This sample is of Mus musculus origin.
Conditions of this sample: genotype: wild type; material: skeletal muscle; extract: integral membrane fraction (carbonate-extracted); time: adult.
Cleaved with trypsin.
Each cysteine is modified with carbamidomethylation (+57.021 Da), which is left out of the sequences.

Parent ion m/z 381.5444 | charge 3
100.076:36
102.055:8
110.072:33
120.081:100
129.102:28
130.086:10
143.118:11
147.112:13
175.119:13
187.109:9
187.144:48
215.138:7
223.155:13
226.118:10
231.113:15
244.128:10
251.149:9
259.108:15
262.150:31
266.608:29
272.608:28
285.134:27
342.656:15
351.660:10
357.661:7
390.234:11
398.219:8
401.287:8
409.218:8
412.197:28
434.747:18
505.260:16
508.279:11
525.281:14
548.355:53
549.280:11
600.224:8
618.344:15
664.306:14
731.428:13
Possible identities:
1. [Formyl]-VFHILDKDK (0.85)
2. anything else (0.15)
Elemental formula: C53H83N13O15
Calculated mass: 1141.6132 Da
Mass error: -1.6 ppm
Share of listed intensity explained: 55%
Backbone bonds with an ion: 7 of 8
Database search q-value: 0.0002
Organism: Mus musculus
Order taken from the database: K7-D8
Fragment matches:
a1 100.076
immonium H 110.072
immonium F 120.081
y1-H2O 129.102
y1-NH3 130.086
y1 147.112
y3-NH3(2+) 187.109
internal HI-CO 223.155
y2-H2O 244.128
internal HI 251.149
internal FH 285.134
y3 390.234
internal FHI 398.219
b3 412.197
y7(2+) 434.747
y4 505.260
y8(2+) 508.279
b4 525.281
y5 618.344
y6 731.428